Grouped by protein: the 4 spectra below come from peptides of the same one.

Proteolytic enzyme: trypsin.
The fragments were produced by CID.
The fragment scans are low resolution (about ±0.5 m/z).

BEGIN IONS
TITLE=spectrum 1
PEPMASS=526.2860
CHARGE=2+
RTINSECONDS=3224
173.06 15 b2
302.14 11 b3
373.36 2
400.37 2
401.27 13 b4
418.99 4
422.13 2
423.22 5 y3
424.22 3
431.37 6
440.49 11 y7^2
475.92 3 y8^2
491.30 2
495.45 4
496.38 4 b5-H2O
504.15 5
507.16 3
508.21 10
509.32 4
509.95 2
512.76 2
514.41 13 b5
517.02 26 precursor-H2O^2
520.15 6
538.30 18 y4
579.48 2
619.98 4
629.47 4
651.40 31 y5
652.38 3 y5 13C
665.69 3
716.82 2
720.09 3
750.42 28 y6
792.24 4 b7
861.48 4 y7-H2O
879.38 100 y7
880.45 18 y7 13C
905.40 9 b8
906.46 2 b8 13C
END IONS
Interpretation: TAEVLDYIK
Confidence in the match: near certain, 99%

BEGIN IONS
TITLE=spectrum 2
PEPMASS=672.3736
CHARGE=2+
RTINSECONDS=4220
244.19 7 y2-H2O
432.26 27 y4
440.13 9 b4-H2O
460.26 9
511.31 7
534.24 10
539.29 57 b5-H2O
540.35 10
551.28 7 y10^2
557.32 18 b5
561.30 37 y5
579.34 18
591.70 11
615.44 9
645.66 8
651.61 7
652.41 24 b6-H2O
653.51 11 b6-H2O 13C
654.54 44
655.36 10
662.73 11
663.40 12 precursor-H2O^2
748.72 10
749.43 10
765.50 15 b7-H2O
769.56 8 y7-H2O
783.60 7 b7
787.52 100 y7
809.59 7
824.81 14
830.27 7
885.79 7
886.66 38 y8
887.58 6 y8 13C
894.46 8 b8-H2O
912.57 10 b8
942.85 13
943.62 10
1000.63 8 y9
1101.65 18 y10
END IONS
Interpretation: ELTNVLLEGLDK
Confidence in the match: near certain, 99%

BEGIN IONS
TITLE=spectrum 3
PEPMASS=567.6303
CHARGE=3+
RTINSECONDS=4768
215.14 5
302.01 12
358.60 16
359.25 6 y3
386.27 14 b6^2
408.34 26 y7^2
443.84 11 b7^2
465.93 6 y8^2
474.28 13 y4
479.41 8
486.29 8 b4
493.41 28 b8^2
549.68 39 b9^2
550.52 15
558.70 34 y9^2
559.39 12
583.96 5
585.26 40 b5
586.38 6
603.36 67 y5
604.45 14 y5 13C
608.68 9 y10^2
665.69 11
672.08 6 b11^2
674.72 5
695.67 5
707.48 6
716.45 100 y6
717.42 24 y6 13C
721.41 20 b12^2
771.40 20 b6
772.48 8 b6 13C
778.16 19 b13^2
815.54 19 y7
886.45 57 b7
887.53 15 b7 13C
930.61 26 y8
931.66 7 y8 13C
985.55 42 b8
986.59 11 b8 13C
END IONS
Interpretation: LDEQVWDVLEDVIK
Confidence in the match: near certain, 99%

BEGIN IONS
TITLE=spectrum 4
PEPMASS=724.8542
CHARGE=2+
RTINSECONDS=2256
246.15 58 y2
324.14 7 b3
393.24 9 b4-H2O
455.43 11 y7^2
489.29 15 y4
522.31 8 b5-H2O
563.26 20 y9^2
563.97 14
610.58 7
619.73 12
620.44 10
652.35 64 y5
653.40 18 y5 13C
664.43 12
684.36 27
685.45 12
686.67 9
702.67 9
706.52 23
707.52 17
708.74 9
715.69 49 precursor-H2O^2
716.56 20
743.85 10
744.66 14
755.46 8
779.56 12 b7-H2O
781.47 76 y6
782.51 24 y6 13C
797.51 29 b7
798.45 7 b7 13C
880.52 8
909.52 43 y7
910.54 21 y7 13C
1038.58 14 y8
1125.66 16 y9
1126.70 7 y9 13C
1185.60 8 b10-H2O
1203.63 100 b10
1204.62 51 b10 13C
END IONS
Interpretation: (pyro)-QVLSEKEYQDAR
Confidence in the match: near certain, 99%

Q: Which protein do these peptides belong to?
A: DNA-directed RNA polymerase subunit beta' (rpoC, A0A1M5ZRN0, Butyrivibrio fibrisolvens).

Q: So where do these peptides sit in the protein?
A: QVLSEKEYQDAR (170-181), LDEQVWDVLEDVIK (415-428), TAEVLDYIK (635-643), ELTNVLLEGLDK (710-721).

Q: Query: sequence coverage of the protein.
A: 4%, that is 47 of 1242 residues.